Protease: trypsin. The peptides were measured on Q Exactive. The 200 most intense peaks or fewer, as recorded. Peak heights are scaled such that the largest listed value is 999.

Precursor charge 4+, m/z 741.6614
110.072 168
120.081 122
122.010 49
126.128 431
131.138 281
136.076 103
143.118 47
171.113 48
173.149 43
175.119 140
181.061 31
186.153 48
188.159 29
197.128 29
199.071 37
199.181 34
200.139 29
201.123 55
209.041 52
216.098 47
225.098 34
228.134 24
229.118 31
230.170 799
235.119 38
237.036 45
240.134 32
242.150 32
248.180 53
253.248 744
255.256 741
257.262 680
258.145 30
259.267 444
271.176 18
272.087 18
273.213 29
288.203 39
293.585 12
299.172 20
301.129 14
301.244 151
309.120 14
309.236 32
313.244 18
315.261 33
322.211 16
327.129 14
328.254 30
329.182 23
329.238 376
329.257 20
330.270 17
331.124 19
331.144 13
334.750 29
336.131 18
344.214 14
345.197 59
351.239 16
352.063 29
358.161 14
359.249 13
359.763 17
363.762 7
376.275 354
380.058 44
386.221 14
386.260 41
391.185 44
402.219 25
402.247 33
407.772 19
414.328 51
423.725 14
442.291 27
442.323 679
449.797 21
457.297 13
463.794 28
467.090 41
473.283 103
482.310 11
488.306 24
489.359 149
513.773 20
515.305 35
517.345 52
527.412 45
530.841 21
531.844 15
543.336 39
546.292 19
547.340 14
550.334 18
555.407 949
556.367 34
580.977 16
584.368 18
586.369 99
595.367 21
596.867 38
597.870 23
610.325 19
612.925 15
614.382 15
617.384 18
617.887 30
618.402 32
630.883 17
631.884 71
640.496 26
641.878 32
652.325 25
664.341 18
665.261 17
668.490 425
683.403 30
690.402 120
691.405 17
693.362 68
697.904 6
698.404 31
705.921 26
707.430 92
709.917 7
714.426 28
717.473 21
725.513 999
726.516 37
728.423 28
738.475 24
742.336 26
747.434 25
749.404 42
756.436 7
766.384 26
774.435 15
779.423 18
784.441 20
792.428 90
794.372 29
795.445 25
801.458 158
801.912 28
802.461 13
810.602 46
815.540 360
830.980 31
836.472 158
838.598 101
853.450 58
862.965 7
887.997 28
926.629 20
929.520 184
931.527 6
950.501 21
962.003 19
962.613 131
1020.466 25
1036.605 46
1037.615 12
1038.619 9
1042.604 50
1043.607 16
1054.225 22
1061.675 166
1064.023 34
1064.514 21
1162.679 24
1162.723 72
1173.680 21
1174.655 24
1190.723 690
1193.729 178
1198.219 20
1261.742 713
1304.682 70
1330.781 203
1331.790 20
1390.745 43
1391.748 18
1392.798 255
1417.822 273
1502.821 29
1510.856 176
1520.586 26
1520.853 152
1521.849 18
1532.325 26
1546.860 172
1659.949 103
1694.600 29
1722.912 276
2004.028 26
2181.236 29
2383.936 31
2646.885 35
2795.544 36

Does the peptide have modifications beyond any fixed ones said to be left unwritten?
Yes, modified as follows: a TMT 6/10/11-plex tag on the N-terminus and a TMT 6/10/11-plex tag on K2.

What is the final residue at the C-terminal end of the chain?
R, arginine.

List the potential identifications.
[TMT6plex]-LK[TMT6plex]DFVEAMQSDAQIQSQIANLR (90%)

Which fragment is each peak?
cleaved tag at 230.170, b_6 at 1190.723, reporter at 126.128, b_3 at 815.540, reporter at 131.138, b_11 at 1722.912, b_8 at 1392.798, y_8 at 929.520, b_5 at 1061.675, y_7 at 801.458, b_9 at 1520.853, y_1 at 175.119, b_4 at 962.613, F immonium at 120.081, y_4 at 473.283, y_5 at 586.369, a_6 at 1162.723, b_11-NH3^2 at 853.450, y_9 at 1042.604, y_2 at 288.203, y_3 at 402.247, a_1 at 315.261, y_6 at 714.426, b_10-H2O^2 at 795.445, internal-IQS at 329.182, internal-IAN at 299.172, internal-QSD at 331.124, b_9 M+1 at 1521.849, y_2-NH3 at 271.176, y_9 M+1 at 1043.607, y_7 M+1 at 802.461, internal-AMQ at 331.144

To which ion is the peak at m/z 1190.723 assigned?
The peak at m/z 1190.723 belongs to b_6, i.e. the first 6 residues (LKDFVE), charge 1+.

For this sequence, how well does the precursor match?
theoretical_mz=741.6561; error=+7.2 ppm.